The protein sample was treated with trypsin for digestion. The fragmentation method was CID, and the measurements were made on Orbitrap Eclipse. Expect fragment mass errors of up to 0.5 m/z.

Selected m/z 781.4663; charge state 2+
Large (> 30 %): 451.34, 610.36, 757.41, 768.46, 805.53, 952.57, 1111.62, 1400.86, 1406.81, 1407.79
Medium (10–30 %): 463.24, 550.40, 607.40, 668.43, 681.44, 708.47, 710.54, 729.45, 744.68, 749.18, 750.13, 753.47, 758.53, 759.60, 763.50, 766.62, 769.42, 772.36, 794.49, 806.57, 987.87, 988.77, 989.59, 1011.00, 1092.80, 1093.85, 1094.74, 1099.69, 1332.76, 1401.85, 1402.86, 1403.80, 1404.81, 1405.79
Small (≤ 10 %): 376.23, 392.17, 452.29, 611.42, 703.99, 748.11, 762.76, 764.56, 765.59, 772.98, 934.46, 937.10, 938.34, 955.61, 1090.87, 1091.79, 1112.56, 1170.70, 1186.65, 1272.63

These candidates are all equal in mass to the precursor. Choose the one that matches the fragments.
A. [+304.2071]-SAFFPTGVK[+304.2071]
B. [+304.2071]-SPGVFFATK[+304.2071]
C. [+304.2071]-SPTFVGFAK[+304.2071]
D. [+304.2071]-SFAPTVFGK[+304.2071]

A fits best. b and y ions matched to peaks: 14 for A, 5 for B, 4 for C and 6 for D.

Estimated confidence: 99%
Peaks accounted for: 451.34 y1, 550.40 y2, 607.40 y3, 708.47 y4, 805.53 y5, 952.57 y6, 1099.69 y7, 1170.70 y8, 392.17 b1, 463.24 b2, 610.36 b3, 757.41 b4, 955.61 b6, 1111.62 b8, 729.45 a4, 772.36 parent-H2O^2, 452.29 y1 13C, 611.42 b3 13C, 758.53 b4 13C, 806.57 y5 13C, 1112.56 b8 13C